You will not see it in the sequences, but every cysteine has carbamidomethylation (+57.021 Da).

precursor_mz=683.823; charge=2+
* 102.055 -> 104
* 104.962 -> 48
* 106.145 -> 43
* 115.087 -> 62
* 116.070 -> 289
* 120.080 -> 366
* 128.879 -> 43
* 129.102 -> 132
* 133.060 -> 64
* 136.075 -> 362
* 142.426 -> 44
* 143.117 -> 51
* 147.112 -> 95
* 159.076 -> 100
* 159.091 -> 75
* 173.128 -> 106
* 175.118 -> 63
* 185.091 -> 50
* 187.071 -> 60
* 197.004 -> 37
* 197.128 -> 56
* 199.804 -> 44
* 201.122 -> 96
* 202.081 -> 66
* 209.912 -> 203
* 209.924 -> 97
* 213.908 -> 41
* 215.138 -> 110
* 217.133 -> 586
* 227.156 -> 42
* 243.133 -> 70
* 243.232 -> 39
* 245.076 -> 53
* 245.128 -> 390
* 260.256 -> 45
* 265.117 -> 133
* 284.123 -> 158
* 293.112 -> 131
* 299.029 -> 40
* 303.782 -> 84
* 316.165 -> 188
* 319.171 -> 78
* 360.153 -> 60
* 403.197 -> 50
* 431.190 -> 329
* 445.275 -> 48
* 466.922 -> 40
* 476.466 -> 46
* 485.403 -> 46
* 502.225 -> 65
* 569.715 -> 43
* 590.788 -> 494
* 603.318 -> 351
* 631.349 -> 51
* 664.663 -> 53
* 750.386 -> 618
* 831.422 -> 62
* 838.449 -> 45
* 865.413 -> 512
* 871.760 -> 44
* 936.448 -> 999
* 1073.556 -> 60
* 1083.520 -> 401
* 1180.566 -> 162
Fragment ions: y1 +R at 175.118, y3 +SG at 319.171, y6 +GNL at 603.318, y7 +F at 750.386, y8 +D at 865.413, y9 +A at 936.448, y10 +F at 1083.520, y11 +P at 1180.566, y11^2 at 590.788, b2 +AD at 187.071, b3 +P at 284.123, b4 +F at 431.190, b5 +A at 502.225, a2 at 159.076, a4 at 403.197, int LS-CO at 173.128, int LS at 201.122, int PF-CO at 217.133, int PF at 245.128, int PFA at 316.165, int DPF at 360.153, imm(F) at 120.080
Likeliest peptide: ADPFADFGNLSGR
Assignment confidence: firm, 99%
Modified residues: none
Calculated monoisotopic mass: 1365.6313 Da
Backbone bonds with an ion: 8 of 12
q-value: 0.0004
Source protein: Auxilin (LOC116302836, A0A6P8INY6)
Position in protein: 1120-1132
Residues the ladder does not order: A1-D2, G8-L10, S11-G12

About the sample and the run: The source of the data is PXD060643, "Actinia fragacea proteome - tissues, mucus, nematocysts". Taxon: Actinia fragacea. Sample conditions: extract: SDT buffer protein extract, trypsin digest. Protein cleavage by trypsin. Fragmentation was carried out by HCD, with Q Exactive HF as the instrument.